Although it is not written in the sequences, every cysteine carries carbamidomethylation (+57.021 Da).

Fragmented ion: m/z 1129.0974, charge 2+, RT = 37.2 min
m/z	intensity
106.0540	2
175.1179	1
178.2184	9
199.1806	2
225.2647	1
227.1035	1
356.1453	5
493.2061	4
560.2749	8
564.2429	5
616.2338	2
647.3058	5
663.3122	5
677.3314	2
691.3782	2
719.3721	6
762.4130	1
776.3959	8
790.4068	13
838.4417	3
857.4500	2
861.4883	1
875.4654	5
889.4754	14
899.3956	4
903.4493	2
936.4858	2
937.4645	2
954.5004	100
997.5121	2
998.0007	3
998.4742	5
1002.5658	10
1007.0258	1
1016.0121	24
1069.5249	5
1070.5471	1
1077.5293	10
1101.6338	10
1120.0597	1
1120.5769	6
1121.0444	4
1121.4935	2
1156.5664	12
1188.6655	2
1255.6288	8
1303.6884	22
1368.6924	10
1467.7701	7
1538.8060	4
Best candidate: ILPEEHAVLVSDPPLSPSSNR
Certainty: 99%
Could also be: none
Modifications: none; Molecular formula: C99H161N27O33; Precursor mass error: +2.3 ppm; Intensity explained: 83%; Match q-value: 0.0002
Interpreted peaks: 175.1179 (y1) | 199.1806 (a2) | 227.1035 (int(PE)) | 356.1453 (int(PEE)) | 493.2061 (int(PEEH)) | 560.2749 (y5) | 564.2429 (int(PEEHA)) | 647.3058 (y6) | 663.3122 (int(PEEHAV)) | 691.3782 (a6) | 719.3721 (b6) | 762.4130 (a7) | 790.4068 (b7) | 838.4417 (y16 2+) | 857.4500 (y8) | 861.4883 (a8) | 889.4754 (b8) | 936.4858 (y9-H2O) | 937.4645 (y9-NH3) | 954.5004 (y9) | 1002.5658 (b9) | 1007.0258 (y19-H2O 2+) | 1016.0121 (y19 2+) | 1069.5249 (y10) | 1101.6338 (b10) | 1120.5769 (precursor-NH3 2+) | 1156.5664 (y11) | 1188.6655 (b11) | 1255.6288 (y12) | 1303.6884 (b12) | 1368.6924 (y13) | 1467.7701 (y14) | 1538.8060 (y15)

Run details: Setup: Orbitrap Fusion ETD, HCD. Source: synthetic peptides.